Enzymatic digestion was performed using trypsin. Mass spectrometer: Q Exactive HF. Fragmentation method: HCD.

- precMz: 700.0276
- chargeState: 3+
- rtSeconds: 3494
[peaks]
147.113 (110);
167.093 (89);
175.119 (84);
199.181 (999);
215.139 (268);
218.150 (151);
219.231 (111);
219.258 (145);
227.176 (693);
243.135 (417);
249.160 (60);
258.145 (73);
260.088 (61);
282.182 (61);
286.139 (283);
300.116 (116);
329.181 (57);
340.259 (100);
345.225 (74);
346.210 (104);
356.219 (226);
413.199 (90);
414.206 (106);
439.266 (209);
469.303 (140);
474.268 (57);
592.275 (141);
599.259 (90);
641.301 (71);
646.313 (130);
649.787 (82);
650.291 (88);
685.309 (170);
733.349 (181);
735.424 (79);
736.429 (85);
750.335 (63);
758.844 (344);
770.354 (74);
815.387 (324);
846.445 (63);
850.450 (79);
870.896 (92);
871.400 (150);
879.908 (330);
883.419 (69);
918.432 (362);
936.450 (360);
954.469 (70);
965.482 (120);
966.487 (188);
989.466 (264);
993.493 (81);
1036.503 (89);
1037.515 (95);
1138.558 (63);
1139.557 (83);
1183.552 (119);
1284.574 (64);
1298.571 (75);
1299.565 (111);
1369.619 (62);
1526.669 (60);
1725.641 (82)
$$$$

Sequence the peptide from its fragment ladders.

In neutral form, the 3+ precursor at m/z 700.0276 has a mass of 2097.061 Da.

y ladder from the C-terminus, baseline water + proton = 19.018:
y1 147.113: +128.095 = K
y2 218.150: +71.037 = A
y3 346.210: +128.060 = Q
y ion 646.313: +300.103 = a gap, perhaps H + Y, or N + W
y ion 733.349: +87.036 = S
y ion 918.432: +185.083 = a gap, perhaps A + N, or G + Q
y ion 989.466: +71.034 = A
y ion 1183.552: +194.086 = H(+57.02)
y ion 1298.571: +115.019 = D
y ion 1369.619: +71.048 = A
From the last y ion to the intact peptide (MH+): 728.45 = a gap (residues unknown)

b ions: N-terminus first, starting mass one proton (1.007):
b2 227.176: +226.169 = a gap consistent with L/I + L/I
b3 340.259: +113.083 = L/I
b4 469.303: +129.044 = E

From b 469.303, y 1369.619 and the neutral mass: 260.15 = a gap, perhaps F + L/I

From these steps alone: (226.169 Da)LE(260.15 Da)ADH[Carbamidomethyl]A(185.083 Da)S(300.103 Da)QAK. Each L may be isoleucine.

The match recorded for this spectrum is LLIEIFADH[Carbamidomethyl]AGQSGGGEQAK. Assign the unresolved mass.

226.169 = LL (calculated 226.168)
260.15 = IF (calculated 260.152)
185.083 = GQ (calculated 185.080)
300.103 = GGGE (calculated 300.107)
The whole peptide comes to 2097.049 Da, against 2097.061 measured.

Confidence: very likely, 90%
Ion assignments: 147.113 is y1 | 199.181 is a2 | 215.139 is int. IE-CO | 218.150 is y2 | 227.176 is b2 | 243.135 is int. IE | 329.181 is y3-NH3 | 340.259 is b3 | 346.210 is y3 | 356.219 is int. LIE | 469.303 is b4 | 592.275 is y12 2+ | 646.313 is y7 | 649.787 is y13 2+ | 650.291 is y13 2+ 13C | 685.309 is y14 2+ | 733.349 is y8 | 750.335 is y15-NH3 2+ | 758.844 is y15 2+ | 815.387 is y16 2+ | 870.896 is y17-H2O 2+ | 871.400 is y17-NH3 2+ | 879.908 is y17 2+ | 918.432 is y10 | 936.450 is y18 2+ | 989.466 is y11 | 1183.552 is y12 | 1298.571 is y13 | 1299.565 is y13 13C | 1369.619 is y14